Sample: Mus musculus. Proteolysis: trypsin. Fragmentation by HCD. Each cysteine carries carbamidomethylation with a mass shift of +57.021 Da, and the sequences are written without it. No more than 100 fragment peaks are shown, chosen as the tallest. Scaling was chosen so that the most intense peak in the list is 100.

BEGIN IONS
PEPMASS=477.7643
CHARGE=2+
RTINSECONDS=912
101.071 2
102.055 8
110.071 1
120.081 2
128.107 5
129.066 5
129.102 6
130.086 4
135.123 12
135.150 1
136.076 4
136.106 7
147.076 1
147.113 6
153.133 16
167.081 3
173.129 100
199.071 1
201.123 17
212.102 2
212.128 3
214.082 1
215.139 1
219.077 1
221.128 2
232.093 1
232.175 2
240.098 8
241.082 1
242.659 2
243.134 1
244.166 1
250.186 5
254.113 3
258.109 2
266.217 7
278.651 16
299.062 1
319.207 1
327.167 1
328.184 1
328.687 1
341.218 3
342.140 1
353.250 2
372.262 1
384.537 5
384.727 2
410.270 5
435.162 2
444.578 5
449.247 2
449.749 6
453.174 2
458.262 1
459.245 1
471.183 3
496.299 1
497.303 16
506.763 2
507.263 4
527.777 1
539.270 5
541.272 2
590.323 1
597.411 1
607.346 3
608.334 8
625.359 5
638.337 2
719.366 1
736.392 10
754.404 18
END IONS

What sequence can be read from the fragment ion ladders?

Precursor m/z 477.7643 at 2+ works out to 953.514 Da neutral mass.

y-ion series, C-terminus onward, starting at 19.018 (water plus a proton):
y1 153.133: +134.115 = K(+6.02)
y2 266.217: +113.084 = L/I
y3 353.250: +87.033 = S
y4 410.270: +57.020 = G
y5 497.303: +87.033 = S
y6 625.359: +128.056 = Q
y7 754.404: +129.045 = E
Step from the last y ion to MH+: 200.12 = a mass that would fit L/I + S, or T + V

These steps get as far as <gap 200.12>EQSGSLK[Label:13C(6)], leaving the gaps open. I and L are not distinguished.

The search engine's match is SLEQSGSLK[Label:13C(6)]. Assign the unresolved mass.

SL weighs 200.116, for the gap of 200.12.
Its calculated mass is 953.513 Da, and the precursor gives 953.514.

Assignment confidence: 99%
Explained peaks: 101.071 [immonium Q] | 102.055 [immonium E] | 135.123 [y1-H2O] | 136.106 [y1-NH3] | 153.133 [y1] | 173.129 [a2] | 201.123 [b2] | 214.082 [internal SGS-H2O] | 215.139 [internal LE-CO] | 232.093 [internal SGS] | 240.098 [internal EQ-H2O] | 243.134 [internal LE] | 258.109 [internal EQ] | 266.217 [y2] | 353.250 [y3] | 410.270 [y4] | 497.303 [y5] | 607.346 [y6-H2O] | 608.334 [y6-NH3] | 625.359 [y6] | 736.392 [y7-H2O] | 754.404 [y7]